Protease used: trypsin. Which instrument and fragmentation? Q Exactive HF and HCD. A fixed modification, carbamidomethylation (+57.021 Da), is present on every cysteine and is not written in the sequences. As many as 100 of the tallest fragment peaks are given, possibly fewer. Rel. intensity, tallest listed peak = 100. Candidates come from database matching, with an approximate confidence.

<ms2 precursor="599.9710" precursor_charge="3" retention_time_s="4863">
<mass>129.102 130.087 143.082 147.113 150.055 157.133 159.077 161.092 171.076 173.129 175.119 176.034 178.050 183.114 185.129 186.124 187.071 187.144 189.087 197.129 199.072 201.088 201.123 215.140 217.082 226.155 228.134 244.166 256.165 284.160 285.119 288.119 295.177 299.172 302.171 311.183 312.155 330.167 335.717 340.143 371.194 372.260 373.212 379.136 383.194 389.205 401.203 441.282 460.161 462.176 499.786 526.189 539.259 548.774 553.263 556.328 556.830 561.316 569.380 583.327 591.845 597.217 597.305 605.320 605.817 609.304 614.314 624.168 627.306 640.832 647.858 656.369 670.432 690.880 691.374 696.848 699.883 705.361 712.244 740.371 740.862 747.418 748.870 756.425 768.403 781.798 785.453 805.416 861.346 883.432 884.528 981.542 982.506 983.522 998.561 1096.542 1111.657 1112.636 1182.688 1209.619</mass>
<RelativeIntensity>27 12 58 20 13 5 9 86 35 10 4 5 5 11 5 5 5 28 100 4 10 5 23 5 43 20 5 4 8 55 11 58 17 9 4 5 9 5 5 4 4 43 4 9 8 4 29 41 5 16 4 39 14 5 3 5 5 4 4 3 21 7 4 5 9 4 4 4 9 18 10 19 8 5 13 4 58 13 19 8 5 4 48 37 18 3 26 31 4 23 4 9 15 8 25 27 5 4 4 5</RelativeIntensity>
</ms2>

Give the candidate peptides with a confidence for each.
  STLSEALNVDTKS[Phospho]PKK: 0.99

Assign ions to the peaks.
  129.102 y1-H2O
  130.087 y1-NH3
  147.113 y1
  157.133 internal AL-CO
  161.092 a2
  171.076 b2-H2O
  173.129 internal LS-CO
  183.114 internal LS-H2O
  185.129 internal AL
  187.144 internal TL-CO
  189.087 b2
  197.129 internal TL-H2O
  199.072 internal SE-H2O
  201.088 internal EA
  201.123 internal LS
  215.140 internal TL
  217.082 internal SE
  226.155 internal PK
  228.134 internal LN
  284.160 b3-H2O
  288.119 internal SEA
  299.172 internal ALN
  302.171 b3
  312.155 internal LSE-H2O
  330.167 internal LSE
  335.717 y6-H3PO4++
  371.194 b4-H2O
  372.260 y3
  389.205 b4
  401.203 internal LSEA
  441.282 y4-H3PO4
  499.786 y9-H3PO4++
  539.259 y4
  548.774 y9++
  556.328 y10-H3PO4++
  556.830 y10-H3PO4++ M+1
  569.380 y5-H3PO4
  591.845 y11-H3PO4++
  605.320 y10++
  640.832 y11++
  656.369 y12-H3PO4++
  670.432 y6-H3PO4
  696.848 y12-NH3++
  699.883 y13-H3PO4++
  705.361 y12++
  740.371 y13-NH3++
  748.870 y13++
  756.425 y14-H3PO4++
  768.403 y6
  785.453 y7-H3PO4
  805.416 y14++
  883.432 y7
  884.528 y8-H3PO4
  982.506 y8
  998.561 y9-H3PO4
  1096.542 y9
  1111.657 y10-H3PO4
  1182.688 y11-H3PO4
  1209.619 y10

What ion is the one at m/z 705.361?
m/z 705.361 is y12++: the last 12 residues (EALNVDTKSPKK), charge 2+.

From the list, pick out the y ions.
y1, y3, y4, y6, y7, y8, y9, y10, y11, y12, y13 and y14.

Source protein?
BSD domain-containing protein (CELE_Y97E10AR.6, Q965R9), residues 276 to 291.